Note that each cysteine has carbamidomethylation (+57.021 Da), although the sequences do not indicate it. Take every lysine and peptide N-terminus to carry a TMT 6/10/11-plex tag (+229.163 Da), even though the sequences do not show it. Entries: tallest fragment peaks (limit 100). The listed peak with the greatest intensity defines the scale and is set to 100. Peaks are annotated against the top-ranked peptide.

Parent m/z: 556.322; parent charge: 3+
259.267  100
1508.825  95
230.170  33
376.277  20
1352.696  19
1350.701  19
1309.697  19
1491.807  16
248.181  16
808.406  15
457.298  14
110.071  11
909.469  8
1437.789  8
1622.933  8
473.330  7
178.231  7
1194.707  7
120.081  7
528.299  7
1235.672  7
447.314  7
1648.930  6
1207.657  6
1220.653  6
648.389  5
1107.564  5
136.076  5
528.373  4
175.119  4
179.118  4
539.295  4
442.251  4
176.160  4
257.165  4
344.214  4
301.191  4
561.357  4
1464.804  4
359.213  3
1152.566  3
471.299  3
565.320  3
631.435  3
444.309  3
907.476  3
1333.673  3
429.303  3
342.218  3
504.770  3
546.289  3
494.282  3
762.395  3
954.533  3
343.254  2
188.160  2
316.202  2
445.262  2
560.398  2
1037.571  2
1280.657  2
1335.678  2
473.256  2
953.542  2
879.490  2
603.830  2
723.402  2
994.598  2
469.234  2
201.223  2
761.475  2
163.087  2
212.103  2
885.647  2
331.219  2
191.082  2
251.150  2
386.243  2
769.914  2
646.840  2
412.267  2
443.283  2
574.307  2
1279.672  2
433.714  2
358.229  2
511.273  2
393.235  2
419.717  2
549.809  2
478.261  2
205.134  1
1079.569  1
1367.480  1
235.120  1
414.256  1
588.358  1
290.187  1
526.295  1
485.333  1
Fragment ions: 136.076 = imm. Y | 230.170 = tag ion | 331.219 = b1 | 376.277 = y1 | 429.303 = y2-H2O | 447.314 = y2 | 494.282 = b2 | 561.357 = y3 | 565.320 = b3 | 648.389 = y4 | 761.475 = y5 | 1220.653 = b9
Best hit: TYAQNVISNAK
Confidence: probable
Mods: only the fixed ones; Elemental formula: C68[13C]8H125N17[15N]2O22; Theoretical neutral mass: 1665.9456 Da; Intensity explained: 14%; Cleavages seen: 8 of 10; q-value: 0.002; Source protein: Serine hydroxymethyltransferase (glyA, P39148); Location: 280-290; Species: Bacillus subtilis; Measured neutral mass: 1665.944 Da; Order not fixed by the main ion series: Q4-V6

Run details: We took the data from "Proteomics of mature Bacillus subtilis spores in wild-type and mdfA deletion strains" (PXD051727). The sample was prepared from Bacillus subtilis PY79. Conditions of this sample: strain: PY79; material: mature spores; extract: high pH reversed-phase peptide fraction; fraction: 4. Protease for the digest: trypsin. Instrument = Orbitrap Fusion.